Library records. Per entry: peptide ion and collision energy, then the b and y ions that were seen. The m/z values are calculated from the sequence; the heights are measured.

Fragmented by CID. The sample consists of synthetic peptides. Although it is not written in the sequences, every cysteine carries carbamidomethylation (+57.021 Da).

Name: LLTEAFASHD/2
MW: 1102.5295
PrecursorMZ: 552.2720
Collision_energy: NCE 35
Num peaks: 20
227.175 190 b2
271.104 50 y2
328.223 70 b3
358.136 90 y3
388.664 10 y7 2+
429.173 190 y4
439.188 260 y8 2+
457.266 70 b4
485.753 270 b9 2+
495.730 130 y9 2+
528.303 210 b5
576.241 320 y5
647.278 300 y6
675.371 150 b6
746.408 90 b7
776.321 150 y7
833.440 30 b8
877.369 999 y8
970.499 10 b9
990.453 30 y9

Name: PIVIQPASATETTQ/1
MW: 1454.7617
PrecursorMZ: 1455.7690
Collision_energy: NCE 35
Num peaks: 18
423.297 10 b4
551.355 80 b5
579.262 10 y5
648.408 20 b6
650.299 60 y6
719.445 120 b7
737.331 30 y7
806.477 70 b8
808.368 10 y8
877.514 160 b9
905.421 999 y9
978.562 120 b10
1033.480 180 y10
1107.604 280 b11
1146.564 90 y11
1208.652 210 b12
1245.632 70 y12
1309.700 280 b13

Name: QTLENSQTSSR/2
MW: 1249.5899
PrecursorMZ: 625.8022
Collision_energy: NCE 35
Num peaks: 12
230.114 91 b2
262.151 182 y2
349.183 545 y3
450.231 818 y4
454.707 182 y8 2+
472.240 91 b4
511.249 182 y9 2+
578.289 363 y5
665.321 726 y6
779.364 999 y7
908.407 454 y8
1021.491 454 y9

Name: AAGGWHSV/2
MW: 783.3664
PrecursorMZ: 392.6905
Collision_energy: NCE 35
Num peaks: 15
143.081 260 b2
200.103 40 b3
205.118 10 y2
257.124 30 b4
321.653 140 y6 2+
334.151 40 b7 2+
342.177 60 y3
357.172 80 y7 2+
443.204 20 b5
528.257 60 y4
580.263 20 b6
585.278 60 y5
642.299 999 y6
667.295 20 b7
713.337 30 y7

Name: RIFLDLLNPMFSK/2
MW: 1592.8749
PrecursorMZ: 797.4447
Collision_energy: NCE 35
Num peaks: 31
234.145 40 y2
270.192 10 b2
381.213 170 y3
417.261 20 b3
436.274 40 b7 2+
493.295 70 b8 2+
512.254 30 y4
530.345 50 b4
541.821 120 b9 2+
589.318 20 y10 2+
607.342 50 b10 2+
609.307 500 y5
645.372 639 b5
662.852 509 y11 2+
680.876 40 b11 2+
719.394 90 y12 2+
723.349 180 y6
724.392 160 b12 2+
758.456 200 b6
836.433 40 y7
871.540 340 b7
949.518 400 y8
985.583 999 b8
1064.544 40 y9
1082.636 20 b9
1177.629 10 y10
1213.676 280 b10
1324.697 40 y11
1360.745 260 b11
1437.781 30 y12
1447.777 110 b12

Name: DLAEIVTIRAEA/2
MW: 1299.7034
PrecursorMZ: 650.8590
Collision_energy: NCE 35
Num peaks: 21
219.098 20 y2
290.135 60 y3
300.155 70 b3
429.198 100 b4
446.236 410 y4
501.285 20 y9 2+
506.295 150 b9 2+
536.803 50 y10 2+
542.282 320 b5
559.320 190 y5
593.346 130 y11 2+
606.335 999 b11 2+
641.350 450 b6
660.367 370 y6
742.398 170 b7
759.436 360 y7
855.482 200 b8
872.520 150 y8
1001.563 40 y9
1011.583 300 b9
1082.620 160 b10

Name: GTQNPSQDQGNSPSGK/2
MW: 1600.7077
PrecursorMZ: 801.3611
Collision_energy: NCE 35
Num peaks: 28
287.135 10 b3
291.166 20 y3
388.219 270 y4
401.178 130 b4
475.251 170 y5
498.231 10 b5
552.749 10 y11 2+
585.263 20 b6
589.294 50 y6
601.276 190 y12 2+
646.315 230 y7
658.297 220 y13 2+
713.321 200 b7
722.327 180 y14 2+
772.850 10 y15 2+
774.374 220 y8
828.348 100 b8
889.401 350 y9
956.407 80 b9
1013.428 20 b10
1017.460 90 y10
1104.492 110 y11
1127.471 100 b11
1201.544 999 y12
1214.503 160 b12
1315.587 200 y13
1398.588 30 b14
1455.609 20 b15

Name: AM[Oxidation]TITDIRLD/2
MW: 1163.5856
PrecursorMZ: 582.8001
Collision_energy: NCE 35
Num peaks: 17
219.080 190 b2
247.129 60 y2
320.127 140 b3
403.230 410 y3
433.212 150 b4
459.739 140 b8 2+
473.764 10 y8 2+
516.314 829 y4
534.259 80 b5
547.282 40 y9 2+
631.341 330 y5
649.286 150 b6
732.389 999 y6
762.370 150 b7
845.473 290 y7
918.471 150 b8
946.520 639 y8

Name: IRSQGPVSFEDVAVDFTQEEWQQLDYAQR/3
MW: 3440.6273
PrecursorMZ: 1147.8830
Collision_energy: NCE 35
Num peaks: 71
357.224 20 b3
369.716 10 b7 2+
374.215 280 y3
413.233 10 b8 2+
485.283 50 b4
511.257 10 y8 2+
537.278 699 y4
542.305 50 b5
551.288 20 b10 2+
604.296 50 y9 2+
608.801 30 b11 2+
639.357 20 b6
652.305 979 y5
658.336 50 b12 2+
668.818 20 y10 2+
693.854 100 b13 2+
733.339 40 y11 2+
738.426 230 b7
743.388 140 b14 2+
765.389 629 y6
797.368 90 y12 2+
800.902 90 b15 2+
825.458 120 b8
847.892 50 y13 2+
874.436 100 b16 2+
893.448 999 y7
921.426 70 y14 2+
924.960 100 b17 2+
972.526 140 b9
978.940 60 y15 2+
988.989 140 b18 2+
1021.506 829 y8
1028.474 90 y16 2+
1053.510 480 b19 2+
1063.993 60 y17 2+
1101.569 180 b10
1113.527 140 y18 2+
1118.032 340 b20 2+
1171.040 30 y19 2+
1207.585 849 y9
1211.072 390 b21 2+
1216.596 290 b11
1235.562 70 y20 2+
1275.101 270 b22 2+
1309.096 40 y21 2+
1315.664 480 b12
1336.628 539 y10
1339.130 300 b23 2+
1352.612 80 y22 2+
1386.701 490 b13
1395.672 849 b24 2+
1402.146 20 y23 2+
1450.672 60 y24 2+
1453.186 989 b25 2+
1465.671 400 y11
1479.183 90 y25 2+
1485.770 529 b14
1534.717 869 b26 2+
1543.212 20 y26 2+
1570.236 340 b27 2+
1586.728 50 y27 2+
1593.729 160 y12
1600.797 230 b15
1634.265 290 b28 2+
1664.779 10 y28 2+
1694.777 140 y13
1747.865 110 b16
1841.845 60 y14
1848.913 60 b17
1956.872 120 y15
1976.971 40 b18